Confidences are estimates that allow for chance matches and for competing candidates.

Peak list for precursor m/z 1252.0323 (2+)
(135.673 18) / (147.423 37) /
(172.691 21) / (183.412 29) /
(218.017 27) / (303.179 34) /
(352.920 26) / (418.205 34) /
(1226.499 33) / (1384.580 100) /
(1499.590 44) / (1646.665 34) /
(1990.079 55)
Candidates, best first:
  NTLDGLNEFDGTNSC[Carbamidomethyl]YFHDGAR (90%)
Modified residues: carbamidomethylation on C15; Theoretical neutral mass: 2502.0506 Da; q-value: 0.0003; Protein: 1,4-alpha-glucan branching enzyme (LOC113508887, A0A7E5X3P3); Taxon: Trichoplusia ni; Measured neutral mass: 2502.050 Da; Residues the ladder does not order: N1-E8, G11-T12, N13-H18, G20-R22
Assignments: y3 303.179 | y4 418.205 | y10 1226.499 | y12 1384.580 | y13 1499.590 | y14 1646.665

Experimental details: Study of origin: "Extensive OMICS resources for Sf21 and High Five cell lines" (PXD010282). Organisms in this study: Spodoptera frugiperda and Trichoplusia ni. Sample details: strain: High Five; material: cells; extract: tryptic peptides, high pH reversed-phase prefractionated; method: MaxQuant Andromeda peak list, HCD FTMS. Proteins were proteolysed with trypsin. Peaks come from MaxQuant's processed lists, in which most multiply charged fragments are given as 1+.